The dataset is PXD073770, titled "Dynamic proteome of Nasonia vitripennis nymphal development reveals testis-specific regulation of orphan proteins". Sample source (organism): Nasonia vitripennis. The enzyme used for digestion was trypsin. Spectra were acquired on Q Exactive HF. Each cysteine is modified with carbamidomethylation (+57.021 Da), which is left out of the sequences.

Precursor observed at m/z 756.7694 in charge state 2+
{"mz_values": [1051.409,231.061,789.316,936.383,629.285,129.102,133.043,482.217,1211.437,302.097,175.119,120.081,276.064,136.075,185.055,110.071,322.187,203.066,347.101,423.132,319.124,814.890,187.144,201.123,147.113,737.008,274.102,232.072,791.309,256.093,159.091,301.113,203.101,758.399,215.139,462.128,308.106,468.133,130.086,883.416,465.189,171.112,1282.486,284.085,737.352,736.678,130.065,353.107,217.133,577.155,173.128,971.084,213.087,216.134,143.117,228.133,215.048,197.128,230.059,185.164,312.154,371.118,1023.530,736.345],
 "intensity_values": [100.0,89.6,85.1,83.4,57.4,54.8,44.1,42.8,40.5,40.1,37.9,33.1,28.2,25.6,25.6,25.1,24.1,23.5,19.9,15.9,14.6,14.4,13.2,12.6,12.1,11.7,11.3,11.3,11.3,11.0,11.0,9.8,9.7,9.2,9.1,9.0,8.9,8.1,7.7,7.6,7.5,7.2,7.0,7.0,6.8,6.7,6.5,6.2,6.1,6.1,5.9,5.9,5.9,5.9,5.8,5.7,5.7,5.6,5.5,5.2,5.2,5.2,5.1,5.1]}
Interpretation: DDACDFCFCFR
Match probability: 99%
Mods: only the fixed ones
Chemical formula: C63H85N17O21S3
Bonds covered: 9 of 10
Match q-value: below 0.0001
Precursor neutral mass: 1511.524 Da
Residues the ladder does not order: none
Fragment matches:
* 1051.41 = y7
* 231.06 = b2
* 789.32 = y5
* 936.38 = y6
* 629.29 = y4
* 133.04 = immonium C(cam)
* 482.22 = y3
* 1211.44 = y8
* 302.10 = b3
* 175.12 = y1
* 120.08 = immonium F
* 276.06 = internal CD
* 322.19 = y2
* 203.07 = a2
* 347.10 = internal DAC
* 423.13 = internal CDF
* 274.10 = a3
* 462.13 = b4
* 308.11 = internal FC
* 468.13 = internal CFC
* 465.19 = y3-NH3
* 1282.49 = y9
* 284.09 = b3-H2O
* 577.16 = b5